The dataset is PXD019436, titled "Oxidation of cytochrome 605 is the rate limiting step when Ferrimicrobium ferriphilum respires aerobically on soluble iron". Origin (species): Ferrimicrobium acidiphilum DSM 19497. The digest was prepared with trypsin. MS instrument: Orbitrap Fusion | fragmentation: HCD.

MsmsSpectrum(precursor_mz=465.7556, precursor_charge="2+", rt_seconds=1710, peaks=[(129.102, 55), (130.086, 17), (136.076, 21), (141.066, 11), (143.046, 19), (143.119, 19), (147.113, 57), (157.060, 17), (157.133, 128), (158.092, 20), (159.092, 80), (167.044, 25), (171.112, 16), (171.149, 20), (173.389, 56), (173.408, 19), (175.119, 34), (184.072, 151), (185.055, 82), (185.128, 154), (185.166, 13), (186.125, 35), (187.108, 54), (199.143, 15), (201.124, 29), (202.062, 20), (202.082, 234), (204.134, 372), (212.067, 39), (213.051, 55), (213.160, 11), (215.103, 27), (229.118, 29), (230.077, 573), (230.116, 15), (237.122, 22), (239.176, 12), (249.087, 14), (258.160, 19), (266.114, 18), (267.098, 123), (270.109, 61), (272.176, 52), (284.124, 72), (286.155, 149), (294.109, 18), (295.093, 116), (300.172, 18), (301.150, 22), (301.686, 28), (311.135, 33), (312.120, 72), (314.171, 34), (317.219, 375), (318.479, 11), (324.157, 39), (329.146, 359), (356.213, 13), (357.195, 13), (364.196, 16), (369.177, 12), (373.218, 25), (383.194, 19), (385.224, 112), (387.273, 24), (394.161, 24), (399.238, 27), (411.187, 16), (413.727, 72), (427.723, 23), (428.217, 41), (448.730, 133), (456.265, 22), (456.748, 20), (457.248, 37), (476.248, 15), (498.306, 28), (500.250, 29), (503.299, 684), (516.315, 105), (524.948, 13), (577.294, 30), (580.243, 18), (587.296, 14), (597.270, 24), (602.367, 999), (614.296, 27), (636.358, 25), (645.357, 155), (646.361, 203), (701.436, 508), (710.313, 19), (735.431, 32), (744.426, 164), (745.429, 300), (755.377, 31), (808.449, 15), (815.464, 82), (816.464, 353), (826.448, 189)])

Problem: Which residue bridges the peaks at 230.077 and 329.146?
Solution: The gap amounts to 99.069; the matching residue is valine (V) at residue mass 99.068.

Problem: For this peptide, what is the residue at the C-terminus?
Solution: K (lysine).

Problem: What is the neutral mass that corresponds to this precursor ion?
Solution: In daltons, 929.497, from (m/z − 1.00728) × 2.

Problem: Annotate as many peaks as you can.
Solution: 147.113: y1 +K, 204.134: y2 +G, 317.219: y3 +I, 503.299: y4 +W, 602.367: y5 +V, 301.686: y5++, 701.436: y6 +V, 816.464: y7 +D, 230.077: b2 +ND, 329.146: b3 +V, 428.217: b4 +V, 614.296: b5 +W, 129.102: y1-H2O, 130.086: y1-NH3, 186.125: y2-H2O, 187.108: y2-NH3, 212.067: b2-H2O, 213.051: b2-NH3, 311.135: b3-H2O, 312.120: b3-NH3, 411.187: b4-NH3, 597.270: b5-NH3, 202.082: a2, 301.150: a3, 456.748: prec-H2O++, 143.119: int. IG-CO, 171.112: int. IG, 171.149: int. VV-CO, 199.143: int. VV, 215.103: int. DV, 258.160: int. VW-CO, 272.176: int. WI-CO, 286.155: int. VW, 300.172: int. WI, 314.171: int. DVV, 357.195: int. WIG, 385.224: int. VVW, 399.238: int. VWI, 456.265: int. VWIG, 498.306: int. VVWI, 500.250: int. DVVW, 159.092: imm. W

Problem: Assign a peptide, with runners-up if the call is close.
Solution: NDVVWIGK (very strong)

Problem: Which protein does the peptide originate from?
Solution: CDP-diacylglycerol--glycerol-3-phosphate 3-phosphatidyltransferase (pgsA, A0A0D8FYW2), residues 129 to 136.